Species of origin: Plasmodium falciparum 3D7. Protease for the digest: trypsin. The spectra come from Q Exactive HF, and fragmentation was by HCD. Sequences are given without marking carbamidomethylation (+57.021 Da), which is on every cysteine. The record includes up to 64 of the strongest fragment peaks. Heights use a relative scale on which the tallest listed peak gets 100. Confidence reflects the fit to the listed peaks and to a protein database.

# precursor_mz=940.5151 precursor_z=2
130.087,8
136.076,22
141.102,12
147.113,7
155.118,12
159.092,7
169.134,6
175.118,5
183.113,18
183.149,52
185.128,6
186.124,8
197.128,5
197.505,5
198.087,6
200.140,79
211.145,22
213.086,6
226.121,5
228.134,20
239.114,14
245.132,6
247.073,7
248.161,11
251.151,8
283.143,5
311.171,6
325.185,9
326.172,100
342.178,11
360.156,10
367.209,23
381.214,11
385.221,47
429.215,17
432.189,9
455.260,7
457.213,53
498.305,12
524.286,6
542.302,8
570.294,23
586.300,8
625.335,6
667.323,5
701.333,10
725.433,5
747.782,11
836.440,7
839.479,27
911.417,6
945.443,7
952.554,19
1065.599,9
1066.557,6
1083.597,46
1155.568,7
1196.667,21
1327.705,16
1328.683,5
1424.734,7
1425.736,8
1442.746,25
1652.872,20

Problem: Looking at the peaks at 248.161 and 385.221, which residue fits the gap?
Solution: That is a gap of 137.060, so it matches histidine (H) (residue mass 137.059).

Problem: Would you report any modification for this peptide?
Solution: Nope.

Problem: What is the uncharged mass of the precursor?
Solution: Mass (neutral) 1879.016 Da, computed as (m/z − 1.00728) × 2.

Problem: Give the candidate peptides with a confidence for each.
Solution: NIPIDMIMINNLIHTK (99%)

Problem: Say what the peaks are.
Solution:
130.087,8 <y1-NH3>
136.076,22 <?>
141.102,12 <?>
147.113,7 <y1>
155.118,12 <?>
159.092,7 <?>
169.134,6 <?>
175.118,5 <?>
183.113,18 <?>
183.149,52 <int(IP-CO)>
185.128,6 <?>
186.124,8 <?>
197.128,5 <?>
197.505,5 <?>
198.087,6 <?>
200.140,79 <a2>
211.145,22 <int(IP)>
213.086,6 <?>
226.121,5 <?>
228.134,20 <b2>
239.114,14 <int(HT)>
245.132,6 <int(MI)>
247.073,7 <int(DM)>
248.161,11 <y2>
251.151,8 <int(IH)>
283.143,5 <?>
311.171,6 <?>
325.185,9 <b3>
326.172,100 <int(PID)>
342.178,11 <int(INN)>
360.156,10 <int(IDM)>
367.209,23 <y3-H2O>
381.214,11 <?>
385.221,47 <y3>
429.215,17 <?>
432.189,9 <?>
455.260,7 <int(INNL)>
457.213,53 <int(PIDM)>
498.305,12 <y4>
524.286,6 <?>
542.302,8 <y9(2+)>
570.294,23 <int(PIDMI)>
586.300,8 <?>
625.335,6 <?>
667.323,5 <b6-NH3>
701.333,10 <int(PIDMIM)>
725.433,5 <y6>
747.782,11 <?>
836.440,7 <?>
839.479,27 <y7>
911.417,6 <?>
945.443,7 <?>
952.554,19 <y8>
1065.599,9 <y9-H2O>
1066.557,6 <y9-NH3>
1083.597,46 <y9>
1155.568,7 <b10>
1196.667,21 <y10>
1327.705,16 <y11>
1328.683,5 <?>
1424.734,7 <y12-H2O>
1425.736,8 <y12-NH3>
1442.746,25 <y12>
1652.872,20 <y14>

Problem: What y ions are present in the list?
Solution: y1, y2, y3, y4, y6, y7, y8, y9, y10, y11, y12 and y14.

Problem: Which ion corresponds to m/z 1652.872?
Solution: m/z 1652.872 represents y14, namely the last 14 residues (PIDMIMINNLIHTK), charge 1+.